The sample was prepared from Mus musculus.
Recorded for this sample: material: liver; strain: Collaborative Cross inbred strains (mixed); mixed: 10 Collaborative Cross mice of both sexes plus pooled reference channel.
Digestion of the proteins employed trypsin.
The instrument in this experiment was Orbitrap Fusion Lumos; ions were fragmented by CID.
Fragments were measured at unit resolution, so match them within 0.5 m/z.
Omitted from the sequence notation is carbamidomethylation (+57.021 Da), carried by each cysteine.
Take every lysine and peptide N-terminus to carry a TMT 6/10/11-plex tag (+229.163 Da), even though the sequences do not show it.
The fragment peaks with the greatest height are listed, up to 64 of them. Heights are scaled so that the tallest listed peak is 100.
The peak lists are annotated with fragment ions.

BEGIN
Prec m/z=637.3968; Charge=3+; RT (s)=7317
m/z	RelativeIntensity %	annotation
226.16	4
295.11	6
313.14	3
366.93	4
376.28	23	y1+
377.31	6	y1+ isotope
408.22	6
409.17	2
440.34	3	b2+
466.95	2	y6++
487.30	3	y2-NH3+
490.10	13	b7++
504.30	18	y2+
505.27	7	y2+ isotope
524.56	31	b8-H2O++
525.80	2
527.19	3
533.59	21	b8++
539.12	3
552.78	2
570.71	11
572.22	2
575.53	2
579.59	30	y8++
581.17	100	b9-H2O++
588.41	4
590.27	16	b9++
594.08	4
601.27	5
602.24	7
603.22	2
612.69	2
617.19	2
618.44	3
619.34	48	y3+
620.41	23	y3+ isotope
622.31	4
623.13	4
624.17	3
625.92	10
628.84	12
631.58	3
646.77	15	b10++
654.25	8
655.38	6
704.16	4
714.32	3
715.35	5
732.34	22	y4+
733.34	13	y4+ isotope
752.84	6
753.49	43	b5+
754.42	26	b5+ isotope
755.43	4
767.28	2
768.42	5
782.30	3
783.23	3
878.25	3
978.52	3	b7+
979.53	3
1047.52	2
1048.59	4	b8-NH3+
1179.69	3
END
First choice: PLSLLPQSLLDQK - 0.99
Precursor error: +1.7 ppm; Backbone bonds with an ion: 8 of 12; Measured neutral mass: 1909.169 Da; Cleavage: one end was not made by the enzyme